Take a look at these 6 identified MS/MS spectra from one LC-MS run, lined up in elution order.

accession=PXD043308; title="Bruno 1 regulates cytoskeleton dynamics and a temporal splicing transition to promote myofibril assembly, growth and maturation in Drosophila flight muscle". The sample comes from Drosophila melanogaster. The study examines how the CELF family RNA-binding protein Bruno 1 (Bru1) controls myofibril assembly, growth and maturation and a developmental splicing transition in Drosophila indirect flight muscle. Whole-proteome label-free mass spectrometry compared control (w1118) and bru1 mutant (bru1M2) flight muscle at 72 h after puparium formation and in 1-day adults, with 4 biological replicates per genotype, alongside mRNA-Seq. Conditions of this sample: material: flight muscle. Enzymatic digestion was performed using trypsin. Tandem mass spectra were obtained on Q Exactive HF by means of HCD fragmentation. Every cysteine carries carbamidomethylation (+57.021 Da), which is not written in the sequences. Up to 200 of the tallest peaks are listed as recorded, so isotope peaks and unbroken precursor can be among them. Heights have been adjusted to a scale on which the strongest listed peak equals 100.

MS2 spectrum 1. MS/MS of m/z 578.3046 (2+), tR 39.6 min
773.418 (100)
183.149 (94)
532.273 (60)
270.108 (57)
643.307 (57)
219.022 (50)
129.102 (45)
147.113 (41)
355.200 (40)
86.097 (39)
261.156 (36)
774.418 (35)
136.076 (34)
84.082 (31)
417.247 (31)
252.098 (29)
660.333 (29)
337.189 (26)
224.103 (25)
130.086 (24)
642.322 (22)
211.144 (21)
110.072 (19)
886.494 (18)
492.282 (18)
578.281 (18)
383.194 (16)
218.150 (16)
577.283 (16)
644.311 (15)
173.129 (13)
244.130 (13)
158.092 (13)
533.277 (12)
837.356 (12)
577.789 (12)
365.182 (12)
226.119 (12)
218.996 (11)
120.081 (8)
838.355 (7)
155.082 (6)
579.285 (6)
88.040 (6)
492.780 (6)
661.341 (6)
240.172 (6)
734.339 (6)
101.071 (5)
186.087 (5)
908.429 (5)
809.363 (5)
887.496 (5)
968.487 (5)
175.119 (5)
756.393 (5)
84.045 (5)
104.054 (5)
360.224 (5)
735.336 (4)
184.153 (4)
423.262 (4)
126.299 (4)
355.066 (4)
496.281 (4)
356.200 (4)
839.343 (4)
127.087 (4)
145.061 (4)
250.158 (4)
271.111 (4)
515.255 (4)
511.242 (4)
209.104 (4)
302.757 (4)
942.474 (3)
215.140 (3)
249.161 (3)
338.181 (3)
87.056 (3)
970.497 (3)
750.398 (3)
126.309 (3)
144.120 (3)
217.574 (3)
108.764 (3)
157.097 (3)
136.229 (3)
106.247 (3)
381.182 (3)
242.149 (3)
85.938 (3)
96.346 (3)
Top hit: DGPILQDGVNK
Estimated probability: 0.99
Also possible: none in contention
Theoretical neutral mass: 1154.5932 Da
Precursor mass error: +1.3 ppm
From protein: Succinate dehydrogenase [ubiquinone] flavoprotein subunit, mitochondrial (SdhA, Q94523)
Marked peaks:
m/z 773.418: y7
m/z 183.149: internal-PI-CO
m/z 532.273: y5
m/z 270.108: b3
m/z 643.307: y6-NH3
m/z 129.102: y1-H2O
m/z 147.113: y1
m/z 355.200: a4
m/z 86.097: imm. L/I
m/z 261.156: y2
m/z 774.418: y7 isotope
m/z 84.082: imm. K-NH3
m/z 417.247: y4
m/z 252.098: b3-H2O
m/z 660.333: y6
m/z 130.086: y1-NH3
m/z 642.322: y6-H2O
m/z 211.144: internal-PI
m/z 886.494: y8
m/z 492.282: y9 2+
m/z 383.194: b4
m/z 644.311: y6-NH3 isotope
m/z 244.130: y2-NH3
m/z 533.277: y5 isotope
m/z 365.182: b4-H2O
m/z 155.082: internal-GP
m/z 88.040: a1
m/z 492.780: y9 2+ isotope
m/z 661.341: y6 isotope
m/z 101.071: imm. Q
m/z 887.496: y8 isotope
m/z 756.393: y7-NH3
m/z 84.045: imm. Q-NH3
m/z 360.224: y3
m/z 184.153: internal-PI-CO isotope
m/z 496.281: b5
m/z 356.200: a4 isotope
m/z 127.087: internal-GP-CO
m/z 145.061: a2
m/z 271.111: b3 isotope
m/z 87.056: imm. N
m/z 157.097: internal-GV
m/z 242.149: internal-LQ

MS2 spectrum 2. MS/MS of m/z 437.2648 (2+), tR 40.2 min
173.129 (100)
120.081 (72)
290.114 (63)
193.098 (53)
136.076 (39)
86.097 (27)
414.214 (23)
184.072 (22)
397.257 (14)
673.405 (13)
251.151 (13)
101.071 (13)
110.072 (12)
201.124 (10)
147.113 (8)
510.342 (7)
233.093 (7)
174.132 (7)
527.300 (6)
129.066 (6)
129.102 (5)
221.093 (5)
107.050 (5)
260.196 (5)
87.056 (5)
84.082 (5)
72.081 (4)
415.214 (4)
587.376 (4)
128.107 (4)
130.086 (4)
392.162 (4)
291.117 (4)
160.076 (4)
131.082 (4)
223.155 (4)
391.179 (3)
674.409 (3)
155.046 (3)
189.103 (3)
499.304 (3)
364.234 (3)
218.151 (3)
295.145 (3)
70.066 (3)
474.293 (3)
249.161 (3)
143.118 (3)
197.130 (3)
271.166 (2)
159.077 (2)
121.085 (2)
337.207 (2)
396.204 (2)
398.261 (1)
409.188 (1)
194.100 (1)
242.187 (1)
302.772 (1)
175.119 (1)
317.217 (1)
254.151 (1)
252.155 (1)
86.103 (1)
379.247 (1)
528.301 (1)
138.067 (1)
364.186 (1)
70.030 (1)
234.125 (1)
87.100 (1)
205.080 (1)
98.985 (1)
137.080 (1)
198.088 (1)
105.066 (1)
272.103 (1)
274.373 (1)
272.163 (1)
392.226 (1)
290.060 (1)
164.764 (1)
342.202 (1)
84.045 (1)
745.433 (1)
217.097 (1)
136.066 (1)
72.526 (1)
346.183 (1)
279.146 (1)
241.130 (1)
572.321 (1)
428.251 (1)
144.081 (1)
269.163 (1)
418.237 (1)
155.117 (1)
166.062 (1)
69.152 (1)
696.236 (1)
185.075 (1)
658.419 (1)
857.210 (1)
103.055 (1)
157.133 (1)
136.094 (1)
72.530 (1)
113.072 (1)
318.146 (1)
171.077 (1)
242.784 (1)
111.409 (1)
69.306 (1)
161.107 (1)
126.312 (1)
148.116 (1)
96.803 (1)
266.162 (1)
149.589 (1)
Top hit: SIYLHLK
Estimated probability: 0.99
Also possible: none in contention
Theoretical neutral mass: 872.5120 Da
Precursor mass error: +3.5 ppm
From protein: Clathrin light chain (Clc, Q9VWA1)
Marked peaks:
m/z 173.129: a2
m/z 136.076: imm. Y
m/z 86.097: imm. L/I
m/z 414.214: internal-YLH
m/z 397.257: y3
m/z 673.405: y5
m/z 110.072: imm. H
m/z 201.124: b2
m/z 147.113: y1
m/z 510.342: y4
m/z 174.132: a2 isotope
m/z 527.300: internal-IYLH
m/z 129.102: y1-H2O
m/z 260.196: y2
m/z 84.082: imm. K-NH3
m/z 415.214: internal-YLH isotope
m/z 130.086: y1-NH3
m/z 674.409: y5 isotope
m/z 364.234: internal-LHL
m/z 337.207: y5 2+
m/z 398.261: y3 isotope
m/z 242.187: y2-H2O
m/z 379.247: y3-H2O
m/z 528.301: internal-IYLH isotope
m/z 364.186: b3
m/z 87.100: imm. L/I isotope
m/z 137.080: imm. Y isotope
m/z 148.116: y1 isotope

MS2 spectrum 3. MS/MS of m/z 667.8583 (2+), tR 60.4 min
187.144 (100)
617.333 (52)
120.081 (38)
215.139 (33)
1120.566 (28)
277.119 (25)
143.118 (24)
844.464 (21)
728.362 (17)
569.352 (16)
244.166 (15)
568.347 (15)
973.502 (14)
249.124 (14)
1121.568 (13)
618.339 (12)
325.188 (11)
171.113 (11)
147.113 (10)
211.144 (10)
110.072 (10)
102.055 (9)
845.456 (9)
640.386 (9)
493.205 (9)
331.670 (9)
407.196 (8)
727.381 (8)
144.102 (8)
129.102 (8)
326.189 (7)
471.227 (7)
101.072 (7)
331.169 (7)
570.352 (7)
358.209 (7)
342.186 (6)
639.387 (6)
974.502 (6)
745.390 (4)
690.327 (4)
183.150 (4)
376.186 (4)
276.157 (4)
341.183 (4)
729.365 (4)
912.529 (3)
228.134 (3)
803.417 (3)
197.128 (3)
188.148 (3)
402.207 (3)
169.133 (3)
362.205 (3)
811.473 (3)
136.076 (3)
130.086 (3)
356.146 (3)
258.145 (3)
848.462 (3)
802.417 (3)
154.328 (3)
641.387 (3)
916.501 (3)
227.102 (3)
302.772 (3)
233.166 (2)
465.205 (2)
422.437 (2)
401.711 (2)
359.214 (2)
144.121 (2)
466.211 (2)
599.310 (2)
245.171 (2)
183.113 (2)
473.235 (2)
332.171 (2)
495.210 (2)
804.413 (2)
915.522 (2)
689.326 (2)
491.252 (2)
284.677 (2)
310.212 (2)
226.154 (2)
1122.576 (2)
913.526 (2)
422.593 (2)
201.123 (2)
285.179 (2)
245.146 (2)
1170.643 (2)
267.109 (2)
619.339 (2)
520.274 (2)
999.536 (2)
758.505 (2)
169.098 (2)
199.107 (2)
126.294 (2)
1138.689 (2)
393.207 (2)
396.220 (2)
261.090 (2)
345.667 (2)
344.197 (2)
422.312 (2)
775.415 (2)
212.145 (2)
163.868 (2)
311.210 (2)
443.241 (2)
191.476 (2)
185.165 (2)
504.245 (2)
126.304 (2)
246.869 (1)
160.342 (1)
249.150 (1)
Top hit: TLFEVQPLMEK
Estimated probability: 0.99
Also possible: none in contention
Theoretical neutral mass: 1333.6952 Da
Precursor mass error: +5.1 ppm
Marked peaks:
m/z 187.144: a2
m/z 617.333: y5
m/z 120.081: imm. F
m/z 215.139: b2
m/z 1120.566: y9
m/z 277.119: internal-FE
m/z 844.464: y7
m/z 728.362: y6-NH3
m/z 973.502: y8
m/z 249.124: internal-FE-CO
m/z 1121.568: y9 isotope
m/z 618.339: y5 isotope
m/z 325.188: internal-VQP
m/z 147.113: y1
m/z 211.144: internal-PL
m/z 102.055: imm. E
m/z 407.196: y3
m/z 727.381: y6-H2O
m/z 129.102: y1-H2O
m/z 471.227: internal-PLME
m/z 101.072: imm. Q
m/z 342.186: internal-PLM
m/z 974.502: y8 isotope
m/z 745.390: y6
m/z 183.150: internal-PL-CO
m/z 376.186: internal-FEV
m/z 276.157: y2
m/z 729.365: y6-NH3 isotope
m/z 228.134: internal-VQ
m/z 197.128: b2-H2O
m/z 188.148: a2 isotope
m/z 362.205: b3
m/z 130.086: y1-NH3
m/z 258.145: y2-H2O
m/z 473.235: b4-H2O
m/z 491.252: b4
m/z 1122.576: y9 2nd isotope
m/z 619.339: y5 2nd isotope
m/z 520.274: y4
m/z 261.090: internal-ME
m/z 344.197: b3-H2O
m/z 212.145: internal-PL isotope
m/z 504.245: internal-FEVQ

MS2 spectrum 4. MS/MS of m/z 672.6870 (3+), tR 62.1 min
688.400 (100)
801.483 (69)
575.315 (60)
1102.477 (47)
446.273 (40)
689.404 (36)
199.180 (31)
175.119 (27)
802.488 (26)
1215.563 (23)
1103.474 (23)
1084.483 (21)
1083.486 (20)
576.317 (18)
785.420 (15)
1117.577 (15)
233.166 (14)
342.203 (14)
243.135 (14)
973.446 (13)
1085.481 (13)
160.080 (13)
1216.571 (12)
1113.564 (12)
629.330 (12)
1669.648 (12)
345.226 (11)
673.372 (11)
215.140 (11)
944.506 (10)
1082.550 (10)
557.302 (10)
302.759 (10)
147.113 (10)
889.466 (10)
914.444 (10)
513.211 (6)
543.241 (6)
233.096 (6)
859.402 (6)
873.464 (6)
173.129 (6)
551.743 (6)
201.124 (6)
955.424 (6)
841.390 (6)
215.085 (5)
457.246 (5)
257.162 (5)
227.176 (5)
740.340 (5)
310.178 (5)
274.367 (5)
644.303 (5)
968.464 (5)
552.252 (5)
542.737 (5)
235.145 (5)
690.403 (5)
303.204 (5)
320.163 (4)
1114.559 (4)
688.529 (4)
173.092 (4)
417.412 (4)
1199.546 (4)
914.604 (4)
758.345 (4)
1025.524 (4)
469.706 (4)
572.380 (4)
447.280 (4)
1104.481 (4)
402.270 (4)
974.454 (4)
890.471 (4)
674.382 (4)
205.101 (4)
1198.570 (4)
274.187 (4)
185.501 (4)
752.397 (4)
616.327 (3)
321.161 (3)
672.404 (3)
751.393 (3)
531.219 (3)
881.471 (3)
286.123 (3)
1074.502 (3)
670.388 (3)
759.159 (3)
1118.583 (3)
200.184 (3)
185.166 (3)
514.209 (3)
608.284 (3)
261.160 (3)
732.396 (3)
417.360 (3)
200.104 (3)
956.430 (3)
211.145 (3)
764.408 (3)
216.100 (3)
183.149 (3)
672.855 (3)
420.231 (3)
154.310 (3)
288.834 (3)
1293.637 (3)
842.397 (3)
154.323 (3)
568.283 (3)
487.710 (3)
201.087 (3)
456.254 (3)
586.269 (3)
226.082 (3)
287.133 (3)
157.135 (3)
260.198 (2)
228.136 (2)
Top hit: ETYHLNTNELILETAVR
Estimated probability: 0.99
Also possible: none in contention
Theoretical neutral mass: 2015.0324 Da
Precursor mass error: +3.4 ppm
From protein: Stretchin-Mlck, isoform R (Strn-Mlck, A1ZA73)
Marked peaks:
m/z 688.400: y6
m/z 801.483: y7
m/z 575.315: y5
m/z 1102.477: b9
m/z 446.273: y4
m/z 689.404: y6 isotope
m/z 199.180: internal-LI-CO
m/z 175.119: y1
m/z 802.488: y7 isotope
m/z 1215.563: b10
m/z 1103.474: b9 isotope
m/z 576.317: y5 isotope
m/z 243.135: internal-EL
m/z 973.446: b8
m/z 1216.571: b10 isotope
m/z 345.226: y3
m/z 215.140: internal-EL-CO
m/z 557.302: y5-H2O
m/z 513.211: b4-H2O
m/z 543.241: b9-H2O 2+ isotope
m/z 859.402: b7
m/z 551.743: b9 2+
m/z 955.424: b8-H2O
m/z 841.390: b7-H2O
m/z 257.162: y2-NH3
m/z 227.176: internal-LI
m/z 740.340: b6-H2O
m/z 644.303: b5
m/z 542.737: b9-H2O 2+
m/z 690.403: y6 2nd isotope
m/z 173.092: internal-TA
m/z 758.345: b6
m/z 447.280: y4 isotope
m/z 1104.481: b9 2nd isotope
m/z 974.454: b8 isotope
m/z 274.187: y2
m/z 531.219: b4
m/z 670.388: y6-H2O
m/z 200.184: internal-LI-CO isotope
m/z 608.284: b10 2+
m/z 956.430: b8-H2O isotope
m/z 216.100: internal-NT
m/z 842.397: b7-H2O isotope
m/z 228.136: internal-LN

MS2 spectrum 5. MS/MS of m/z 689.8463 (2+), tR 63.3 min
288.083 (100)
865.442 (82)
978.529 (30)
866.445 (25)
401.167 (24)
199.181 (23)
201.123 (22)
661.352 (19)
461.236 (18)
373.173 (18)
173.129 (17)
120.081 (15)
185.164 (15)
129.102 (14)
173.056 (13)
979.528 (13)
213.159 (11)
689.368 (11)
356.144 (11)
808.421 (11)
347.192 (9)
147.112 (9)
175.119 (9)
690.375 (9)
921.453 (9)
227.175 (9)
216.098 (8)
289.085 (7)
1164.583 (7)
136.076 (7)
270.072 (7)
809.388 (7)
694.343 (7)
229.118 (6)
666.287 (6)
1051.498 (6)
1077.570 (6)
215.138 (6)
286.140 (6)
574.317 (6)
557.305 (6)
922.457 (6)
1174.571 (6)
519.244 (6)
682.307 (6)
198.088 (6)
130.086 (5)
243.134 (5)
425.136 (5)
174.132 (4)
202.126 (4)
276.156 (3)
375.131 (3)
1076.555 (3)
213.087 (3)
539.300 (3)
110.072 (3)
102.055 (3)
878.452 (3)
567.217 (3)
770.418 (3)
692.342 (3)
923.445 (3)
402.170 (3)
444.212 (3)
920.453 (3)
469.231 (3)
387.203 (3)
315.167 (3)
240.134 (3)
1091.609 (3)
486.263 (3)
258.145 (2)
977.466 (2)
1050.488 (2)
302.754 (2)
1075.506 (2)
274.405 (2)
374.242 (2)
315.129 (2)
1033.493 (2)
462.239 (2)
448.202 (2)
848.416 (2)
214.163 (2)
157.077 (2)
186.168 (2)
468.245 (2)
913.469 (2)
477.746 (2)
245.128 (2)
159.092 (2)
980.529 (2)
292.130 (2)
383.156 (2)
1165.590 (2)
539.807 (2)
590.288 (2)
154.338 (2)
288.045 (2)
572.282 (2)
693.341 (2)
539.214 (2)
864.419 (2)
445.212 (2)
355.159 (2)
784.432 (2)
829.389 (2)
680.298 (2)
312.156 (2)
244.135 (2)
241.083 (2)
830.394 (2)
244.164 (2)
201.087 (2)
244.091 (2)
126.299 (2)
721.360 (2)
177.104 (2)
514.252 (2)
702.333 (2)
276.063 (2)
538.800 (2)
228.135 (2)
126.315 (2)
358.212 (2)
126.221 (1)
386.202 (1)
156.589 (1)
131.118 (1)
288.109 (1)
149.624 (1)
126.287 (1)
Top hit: DGDLLGFSINAEK
Estimated probability: 0.99
Also possible: none in contention
Theoretical neutral mass: 1377.6776 Da
Precursor mass error: +0.3 ppm
Marked peaks:
m/z 288.083: b3
m/z 865.442: y8
m/z 978.529: y9
m/z 866.445: y8 isotope
m/z 401.167: b4
m/z 199.181: internal-LL-CO
m/z 201.123: internal-SI
m/z 661.352: y6
m/z 461.236: y4
m/z 373.173: a4
m/z 173.129: internal-SI-CO
m/z 120.081: imm. F
m/z 129.102: y1-H2O
m/z 173.056: b2
m/z 979.528: y9 isotope
m/z 808.421: y7
m/z 347.192: y3
m/z 147.112: y1
m/z 227.175: internal-LL
m/z 289.085: b3 isotope
m/z 270.072: b3-H2O
m/z 229.118: internal-DL
m/z 286.140: internal-GDL
m/z 574.317: y5
m/z 130.086: y1-NH3
m/z 174.132: internal-SI-CO isotope
m/z 202.126: internal-SI isotope
m/z 276.156: y2
m/z 102.055: imm. E
m/z 402.170: b4 isotope
m/z 444.212: y4-NH3
m/z 315.167: internal-SIN
m/z 1091.609: y10
m/z 258.145: y2-H2O
m/z 315.129: internal-NAE
m/z 462.239: internal-FSIN
m/z 848.416: y8-NH3
m/z 980.529: y9 2nd isotope
m/z 292.130: internal-GFS
m/z 383.156: b4-H2O
m/z 201.087: internal-AE
m/z 514.252: b5
m/z 228.135: internal-IN
m/z 386.202: internal-SINA

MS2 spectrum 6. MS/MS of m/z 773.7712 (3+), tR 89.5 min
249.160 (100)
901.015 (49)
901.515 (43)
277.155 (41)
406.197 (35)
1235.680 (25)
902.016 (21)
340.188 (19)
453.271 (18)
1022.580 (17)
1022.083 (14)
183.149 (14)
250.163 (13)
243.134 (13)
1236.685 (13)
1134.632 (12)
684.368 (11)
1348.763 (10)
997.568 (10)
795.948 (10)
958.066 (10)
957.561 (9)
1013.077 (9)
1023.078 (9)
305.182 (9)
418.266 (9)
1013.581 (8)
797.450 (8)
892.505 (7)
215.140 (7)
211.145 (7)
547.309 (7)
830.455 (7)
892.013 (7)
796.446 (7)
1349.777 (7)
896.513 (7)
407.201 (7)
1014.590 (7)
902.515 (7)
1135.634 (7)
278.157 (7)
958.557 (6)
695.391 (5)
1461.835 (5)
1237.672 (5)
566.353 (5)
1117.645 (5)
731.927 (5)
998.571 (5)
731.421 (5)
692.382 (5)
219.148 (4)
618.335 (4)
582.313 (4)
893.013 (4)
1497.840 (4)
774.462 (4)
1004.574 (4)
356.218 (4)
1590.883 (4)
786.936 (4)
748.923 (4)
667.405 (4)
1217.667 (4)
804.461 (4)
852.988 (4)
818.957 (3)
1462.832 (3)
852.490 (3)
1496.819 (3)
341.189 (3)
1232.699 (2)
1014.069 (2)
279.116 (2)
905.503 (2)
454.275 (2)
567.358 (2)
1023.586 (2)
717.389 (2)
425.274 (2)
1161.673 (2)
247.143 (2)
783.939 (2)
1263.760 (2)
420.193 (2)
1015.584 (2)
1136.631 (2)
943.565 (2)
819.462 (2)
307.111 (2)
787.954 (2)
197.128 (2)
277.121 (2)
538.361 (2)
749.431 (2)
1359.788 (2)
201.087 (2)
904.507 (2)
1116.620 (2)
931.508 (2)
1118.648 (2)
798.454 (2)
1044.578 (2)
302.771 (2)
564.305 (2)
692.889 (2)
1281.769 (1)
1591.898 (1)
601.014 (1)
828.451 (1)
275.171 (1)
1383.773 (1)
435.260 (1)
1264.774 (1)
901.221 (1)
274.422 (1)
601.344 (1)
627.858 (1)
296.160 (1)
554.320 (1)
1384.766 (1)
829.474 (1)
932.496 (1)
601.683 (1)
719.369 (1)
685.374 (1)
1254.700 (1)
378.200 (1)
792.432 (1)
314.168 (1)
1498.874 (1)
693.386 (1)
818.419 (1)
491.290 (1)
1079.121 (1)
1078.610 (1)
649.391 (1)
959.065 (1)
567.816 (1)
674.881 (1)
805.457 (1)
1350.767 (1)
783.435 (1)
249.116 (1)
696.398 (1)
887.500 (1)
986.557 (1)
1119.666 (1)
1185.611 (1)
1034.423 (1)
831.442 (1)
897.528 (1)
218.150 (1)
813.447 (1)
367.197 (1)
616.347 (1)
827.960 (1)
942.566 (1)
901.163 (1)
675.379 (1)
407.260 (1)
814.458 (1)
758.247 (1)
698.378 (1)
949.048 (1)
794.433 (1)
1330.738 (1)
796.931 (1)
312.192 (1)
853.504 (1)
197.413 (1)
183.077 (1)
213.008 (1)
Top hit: YIELPIELITHTVLHELSAK
Estimated probability: 0.99
Also possible: none in contention
Theoretical neutral mass: 2318.2886 Da
Precursor mass error: +1.4 ppm
From protein: RE28319p (FipoQ, Q8IGU5)
Marked peaks:
m/z 249.160: a2
m/z 901.015: y16 2+
m/z 901.515: y16 2+ isotope
m/z 277.155: b2
m/z 406.197: b3
m/z 1235.680: y11
m/z 902.016: y16 2+ 2nd isotope
m/z 340.188: internal-ELP
m/z 453.271: internal-IELP
m/z 1022.580: y18 2+ isotope
m/z 1022.083: y18 2+
m/z 183.149: internal-LP-CO
m/z 250.163: a2 isotope
m/z 243.134: internal-IE
m/z 1236.685: y11 isotope
m/z 1134.632: y10
m/z 684.368: y6
m/z 1348.763: y12
m/z 997.568: y9
m/z 795.948: y14 2+
m/z 958.066: y17 2+ isotope
m/z 957.561: y17 2+
m/z 1013.077: y18-H2O 2+
m/z 1023.078: y18 2+ 2nd isotope
m/z 305.182: y3
m/z 418.266: y4
m/z 1013.581: y18-H2O 2+ isotope
m/z 797.450: y7
m/z 215.140: internal-IT
m/z 211.145: internal-LP
m/z 547.309: y5
m/z 892.013: y16-H2O 2+
m/z 796.446: y14 2+ isotope
m/z 1349.777: y12 isotope
m/z 896.513: y8
m/z 407.201: b3 isotope
m/z 902.515: y16 2+ 3rd isotope
m/z 1135.634: y10 isotope
m/z 278.157: b2 isotope
m/z 1461.835: y13
m/z 566.353: internal-PIELI
m/z 731.927: y13 2+ isotope
m/z 998.571: y9 isotope
m/z 731.421: y13 2+
m/z 618.335: y11 2+
m/z 356.218: internal-IEL
m/z 1590.883: y14
m/z 786.936: y14-H2O 2+
m/z 667.405: internal-PIELIT
m/z 1217.667: y11-H2O
m/z 852.988: y15 2+ isotope
m/z 1462.832: y13 isotope
m/z 852.490: y15 2+
m/z 341.189: internal-ELP isotope
m/z 454.275: internal-IELP isotope
m/z 567.358: internal-PIELI isotope
m/z 1023.586: y18 2+ 3rd isotope
m/z 1136.631: y10 2nd isotope
m/z 197.128: internal-IT-H2O
m/z 1116.620: y10-H2O
m/z 798.454: y7 isotope
m/z 1591.898: y14 isotope
m/z 685.374: y6 isotope
m/z 378.200: a3
m/z 1079.121: y19 2+ isotope
m/z 1078.610: y19 2+
m/z 567.816: y10 2+
m/z 674.881: y12 2+
m/z 218.150: y2
m/z 675.379: y12 2+ isotope
m/z 949.048: y17-NH3 2+
m/z 1330.738: y12-H2O